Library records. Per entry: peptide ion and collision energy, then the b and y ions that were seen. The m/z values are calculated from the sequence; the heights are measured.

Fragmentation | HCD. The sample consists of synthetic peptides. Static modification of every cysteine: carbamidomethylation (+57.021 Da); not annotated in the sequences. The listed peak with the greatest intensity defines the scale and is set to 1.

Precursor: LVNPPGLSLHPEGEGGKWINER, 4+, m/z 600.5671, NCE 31
175.12   0.04 [y1]
213.16   0.27 [b2]
327.20   0.13 [b3]
359.19   0.02 [y5^2]
418.20   0.04 [y3]
424.26   0.01 [b4]
451.75   0.02 [y7^2]
457.89   0.06 [y12^3]
480.26   0.05 [y8^2]
503.58   0.01 [y13^3]
531.29   0.06 [y4]
541.27   0.01 [y14^3]
544.78   0.01 [y9^2]
570.28   0.01 [y15^3]
573.29   0.07 [y10^2]
607.98   0.02 [y16^3]
626.99   0.09 [y17^3]
637.81   0.02 [y11^2]
659.34   0.64 [y18^3]
686.34   0.32 [y12^2]
691.69   1.00 [y19^3]
699.37   0.01 [b20^3]
717.37   0.11 [y5]
729.70   0.05 [y20^3]
754.87   0.06 [y13^2]
811.41   0.02 [y14^2]
854.92   0.05 [y15^2]
911.47   0.01 [y16^2]
939.98   0.07 [y17^2]
959.51   0.02 [y8]
988.50   0.28 [y18^2]
1037.03   0.01 [y19^2]
1145.57   0.02 [y10]
1274.61   0.01 [y11]
1371.67   0.05 [y12]

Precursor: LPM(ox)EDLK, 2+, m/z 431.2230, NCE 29
147.11   0.17 [y1]
211.14   0.04 [b2]
260.20   0.26 [y2]
358.18   0.01 [b3]
374.68   1.00 [y6^2]
504.27   0.05 [y4]
602.25   0.12 [b5]
651.30   0.15 [y5]
748.35   0.26 [y6]

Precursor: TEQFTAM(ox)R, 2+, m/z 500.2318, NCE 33
175.12   0.37 [y1]
231.10   0.75 [b2]
247.62   0.11 [y4^2]
321.16   0.05 [y5^2]
322.15   0.18 [y2]
359.16   0.28 [b3]
385.19   0.05 [y6^2]
393.19   0.52 [y3]
494.24   0.86 [y4]
641.31   1.00 [y5]
769.37   0.91 [y6]